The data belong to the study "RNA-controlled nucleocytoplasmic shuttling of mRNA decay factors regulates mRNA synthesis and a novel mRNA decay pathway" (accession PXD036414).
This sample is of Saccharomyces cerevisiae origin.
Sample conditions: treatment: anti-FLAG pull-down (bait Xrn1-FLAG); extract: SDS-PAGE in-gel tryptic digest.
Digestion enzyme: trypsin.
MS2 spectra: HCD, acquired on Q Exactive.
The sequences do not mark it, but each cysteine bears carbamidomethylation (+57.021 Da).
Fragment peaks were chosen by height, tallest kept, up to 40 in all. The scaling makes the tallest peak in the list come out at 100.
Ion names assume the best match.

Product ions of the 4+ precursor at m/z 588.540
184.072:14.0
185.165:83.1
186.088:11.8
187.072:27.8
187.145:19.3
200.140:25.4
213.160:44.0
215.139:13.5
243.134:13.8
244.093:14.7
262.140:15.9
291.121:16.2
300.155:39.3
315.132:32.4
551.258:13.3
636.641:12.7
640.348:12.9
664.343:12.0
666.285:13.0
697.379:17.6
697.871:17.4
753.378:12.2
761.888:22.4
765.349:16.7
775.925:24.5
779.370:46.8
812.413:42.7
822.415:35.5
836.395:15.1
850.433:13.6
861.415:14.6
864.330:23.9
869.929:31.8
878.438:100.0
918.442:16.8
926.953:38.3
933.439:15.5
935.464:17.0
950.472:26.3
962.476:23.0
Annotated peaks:
262.140 y2
640.348 y11²⁺
697.379 y12²⁺
761.888 y13²⁺
812.413 y14²⁺
869.929 y15²⁺
926.953 y16²⁺
962.476 y17²⁺
187.072 b2
315.132 b3
765.349 b14²⁺
753.378 y13-NH3²⁺
861.415 y15-NH3²⁺
918.442 y16-NH3²⁺
Putative IDs:
#1 ADQLANDTENSLKEFEGKVDK: 99%
Modified residues: none
Chemical formula: C99H159N27O39
Intensity explained: 32%
Measured neutral mass: 2350.131 Da
Order taken from the database: A1-D2, S11-E14, F15-V19, D20-K21